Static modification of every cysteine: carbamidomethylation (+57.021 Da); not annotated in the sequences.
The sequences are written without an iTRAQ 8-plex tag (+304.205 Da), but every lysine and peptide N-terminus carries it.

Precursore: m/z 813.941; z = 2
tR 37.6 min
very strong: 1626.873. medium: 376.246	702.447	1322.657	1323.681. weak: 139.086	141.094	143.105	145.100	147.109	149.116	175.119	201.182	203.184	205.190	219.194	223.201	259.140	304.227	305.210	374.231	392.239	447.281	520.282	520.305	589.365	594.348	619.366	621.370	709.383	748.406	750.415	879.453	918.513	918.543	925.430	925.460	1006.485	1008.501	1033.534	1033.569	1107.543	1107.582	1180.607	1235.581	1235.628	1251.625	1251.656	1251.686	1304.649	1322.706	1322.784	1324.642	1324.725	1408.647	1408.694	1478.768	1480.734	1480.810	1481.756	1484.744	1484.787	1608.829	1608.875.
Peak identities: y1 (175.119), y5 (589.365), y6 (702.447), y8 (918.513), y9 (1033.569), y10 (1180.607), y11 (1251.656), b1 (376.246), b2 (447.281), b3 (594.348), b4 (709.383), b6 (925.460), y2-NH3 (259.140), intact tag (305.210)
Suggested sequence: AAFDTDIVTLTR (0.90)
Share of listed intensity explained: 21%
Bond coverage: 7 of 11
Protein's organism: Felis catus
Order not fixed by the main ion series: T5-D6, V8-T11
Apparently also in the isolation window: SQVEEELFSVR/2 at m/z 813.94, with b2 (520.305), b3 (619.366), y5 (621.370), b4 (748.406), y6 (750.415), y7 (879.453), y8 (1008.501), y10 (1235.628)

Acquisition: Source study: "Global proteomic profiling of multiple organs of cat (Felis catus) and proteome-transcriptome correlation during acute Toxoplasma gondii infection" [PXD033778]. Organism of origin: Felis catus. Conditions of this sample: time: 7 days post-infection. The proteins had been digested by trypsin. The instrument in this experiment was TripleTOF 5600.